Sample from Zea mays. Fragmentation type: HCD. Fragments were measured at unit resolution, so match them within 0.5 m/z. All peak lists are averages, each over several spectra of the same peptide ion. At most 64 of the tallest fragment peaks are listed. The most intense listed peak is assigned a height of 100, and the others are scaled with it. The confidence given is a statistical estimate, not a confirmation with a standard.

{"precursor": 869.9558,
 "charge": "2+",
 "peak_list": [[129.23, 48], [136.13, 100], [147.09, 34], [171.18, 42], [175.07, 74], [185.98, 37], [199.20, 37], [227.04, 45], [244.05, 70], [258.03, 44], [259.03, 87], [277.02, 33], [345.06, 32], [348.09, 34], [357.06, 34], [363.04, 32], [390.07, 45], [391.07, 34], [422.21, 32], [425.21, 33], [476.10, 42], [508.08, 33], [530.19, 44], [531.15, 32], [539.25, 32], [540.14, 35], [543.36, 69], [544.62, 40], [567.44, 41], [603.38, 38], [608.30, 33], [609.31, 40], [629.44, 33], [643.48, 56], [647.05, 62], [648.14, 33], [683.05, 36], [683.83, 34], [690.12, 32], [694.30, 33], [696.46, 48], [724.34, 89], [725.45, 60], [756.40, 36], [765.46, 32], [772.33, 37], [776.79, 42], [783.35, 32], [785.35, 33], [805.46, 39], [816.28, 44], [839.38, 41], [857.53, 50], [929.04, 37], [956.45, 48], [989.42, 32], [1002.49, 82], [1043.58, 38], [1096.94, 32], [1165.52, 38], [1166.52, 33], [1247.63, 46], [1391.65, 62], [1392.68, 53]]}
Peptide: VAYSAM(ox)GSVTLLTGQPK
Chance of being right: 99%
Intensity explained: 23%
Order not fixed by the main ion series: V1-A2, Y3-A5, M6-G7, T13-Q15
Interpreted peaks:
* 136.13 = imm Y
* 147.09 = y(1)+
* 171.18 = b(2)+
* 244.05 = y(2)+
* 530.19 = y(5)+
* 643.48 = y(6)+
* 696.46 = b(7)+
* 756.40 = y(7)+
* 783.35 = b(8)+
* 857.53 = y(8)+
* 956.45 = y(9)+
* 1043.58 = y(10)+
* 1247.63 = y(12)+